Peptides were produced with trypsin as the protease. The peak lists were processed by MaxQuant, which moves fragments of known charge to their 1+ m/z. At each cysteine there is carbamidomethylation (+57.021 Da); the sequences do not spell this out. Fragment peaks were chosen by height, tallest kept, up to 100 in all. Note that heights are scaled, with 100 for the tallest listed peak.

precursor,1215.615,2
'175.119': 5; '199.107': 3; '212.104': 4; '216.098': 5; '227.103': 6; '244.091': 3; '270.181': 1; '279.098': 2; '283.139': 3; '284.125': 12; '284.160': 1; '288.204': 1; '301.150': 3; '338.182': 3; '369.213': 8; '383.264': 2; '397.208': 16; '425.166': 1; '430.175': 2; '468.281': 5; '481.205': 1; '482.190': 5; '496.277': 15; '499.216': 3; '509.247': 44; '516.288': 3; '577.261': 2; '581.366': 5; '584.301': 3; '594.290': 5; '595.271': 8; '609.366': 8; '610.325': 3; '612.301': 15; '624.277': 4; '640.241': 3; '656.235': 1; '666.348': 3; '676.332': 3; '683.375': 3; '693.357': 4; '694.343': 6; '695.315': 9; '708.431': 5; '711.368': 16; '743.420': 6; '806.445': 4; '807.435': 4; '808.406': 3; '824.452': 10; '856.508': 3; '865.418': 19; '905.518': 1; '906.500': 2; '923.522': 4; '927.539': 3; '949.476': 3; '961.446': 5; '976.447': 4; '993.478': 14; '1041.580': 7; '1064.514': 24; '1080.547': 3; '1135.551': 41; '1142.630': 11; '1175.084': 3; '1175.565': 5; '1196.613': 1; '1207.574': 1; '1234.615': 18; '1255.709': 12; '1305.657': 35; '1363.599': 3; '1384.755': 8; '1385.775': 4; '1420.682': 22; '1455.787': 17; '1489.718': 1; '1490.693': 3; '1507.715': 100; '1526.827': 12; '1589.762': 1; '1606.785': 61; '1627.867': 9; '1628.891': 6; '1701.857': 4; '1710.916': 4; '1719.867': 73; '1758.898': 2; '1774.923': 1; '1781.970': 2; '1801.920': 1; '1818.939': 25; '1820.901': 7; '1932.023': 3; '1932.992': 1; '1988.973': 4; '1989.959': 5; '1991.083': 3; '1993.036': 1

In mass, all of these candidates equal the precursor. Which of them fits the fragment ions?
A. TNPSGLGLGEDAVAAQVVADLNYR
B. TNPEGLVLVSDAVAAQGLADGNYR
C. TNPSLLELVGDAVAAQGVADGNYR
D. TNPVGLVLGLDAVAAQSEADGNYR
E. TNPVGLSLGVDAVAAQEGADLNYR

Answer: B

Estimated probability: 0.98
Assignments: 175.119 y1 | 199.107 internal-PE-CO | 212.104 internal-NP | 216.098 b2 | 227.103 internal-PE | 244.091 internal-ADG | 270.181 internal-GLV | 284.125 internal-PEG | 338.182 y2 | 383.264 internal-GLVL | 397.208 internal-PEGL | 425.166 b4-NH3 | 481.205 b5-H2O | 482.190 b5-NH3 | 496.277 internal-PEGLV | 499.216 b5 | 509.247 y4 | 584.301 a6 | 594.290 b6-H2O | 595.271 b6-NH3 | 609.366 internal-PEGLVL | 612.301 b6 | 624.277 y5 | 683.375 a7 | 693.357 b7-H2O | 694.343 b7-NH3 | 695.315 y6 | 711.368 b7 | 806.445 b8-H2O | 824.452 b8 | 865.418 y8 | 905.518 b9-H2O | 906.500 b9-NH3 | 923.522 b9 | 976.447 y9-NH3 | 993.478 y9 | 1064.514 y10 | 1135.551 y11 | 1196.613 b12 | 1234.615 y12 | 1305.657 y13 | 1420.682 y14 | 1489.718 y15-H2O | 1490.693 y15-NH3 | 1507.715 y15 | 1589.762 y16-NH3 | 1606.785 y16 | 1701.857 y17-H2O | 1719.867 y17 | 1801.920 y18-NH3 | 1818.939 y18 | 1932.023 y19